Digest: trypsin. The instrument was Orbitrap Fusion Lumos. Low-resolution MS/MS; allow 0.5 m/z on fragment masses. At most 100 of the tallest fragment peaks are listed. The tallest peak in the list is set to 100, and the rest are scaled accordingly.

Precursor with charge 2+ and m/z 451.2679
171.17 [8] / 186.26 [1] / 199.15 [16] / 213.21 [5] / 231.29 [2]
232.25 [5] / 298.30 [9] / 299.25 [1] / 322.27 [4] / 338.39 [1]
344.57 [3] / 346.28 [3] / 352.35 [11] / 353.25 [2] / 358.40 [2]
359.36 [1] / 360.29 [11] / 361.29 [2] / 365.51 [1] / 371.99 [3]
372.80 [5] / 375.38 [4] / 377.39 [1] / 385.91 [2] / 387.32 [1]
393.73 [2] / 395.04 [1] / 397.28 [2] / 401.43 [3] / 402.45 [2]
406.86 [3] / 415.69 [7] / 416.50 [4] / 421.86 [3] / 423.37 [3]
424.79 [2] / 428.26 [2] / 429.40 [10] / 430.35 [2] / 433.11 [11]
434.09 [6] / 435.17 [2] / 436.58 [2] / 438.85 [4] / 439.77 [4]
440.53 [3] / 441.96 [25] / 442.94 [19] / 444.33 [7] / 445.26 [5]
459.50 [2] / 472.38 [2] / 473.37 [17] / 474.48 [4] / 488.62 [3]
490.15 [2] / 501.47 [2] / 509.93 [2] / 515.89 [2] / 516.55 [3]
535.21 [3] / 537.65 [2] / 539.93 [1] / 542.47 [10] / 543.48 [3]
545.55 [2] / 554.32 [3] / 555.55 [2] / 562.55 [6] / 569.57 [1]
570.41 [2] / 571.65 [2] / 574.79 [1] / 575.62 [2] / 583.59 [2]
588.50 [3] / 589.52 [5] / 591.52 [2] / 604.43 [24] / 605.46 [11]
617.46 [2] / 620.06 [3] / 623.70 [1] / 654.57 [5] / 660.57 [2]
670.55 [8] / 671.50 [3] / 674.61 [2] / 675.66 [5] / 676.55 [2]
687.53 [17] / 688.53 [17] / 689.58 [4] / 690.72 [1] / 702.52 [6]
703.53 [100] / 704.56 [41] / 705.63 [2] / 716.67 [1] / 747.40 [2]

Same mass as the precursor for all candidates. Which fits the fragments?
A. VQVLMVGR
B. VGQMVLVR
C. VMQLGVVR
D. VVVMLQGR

Chosen: D (VVVMLQGR).

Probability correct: 99%
Fragment assignments: 703.53 y6, 704.56 y6 isotope, 604.43 y5, 473.37 y4, 199.15 b2, 605.46 y5 isotope, 360.29 y3, 352.35 y6++, 542.47 b5, 429.40 b4, 298.30 b3, 171.17 a2, 670.55 b6, 232.25 y2, 474.48 y4 isotope, 543.48 b5 isotope, 671.50 b6 isotope, 430.35 b4 isotope, 361.29 y3 isotope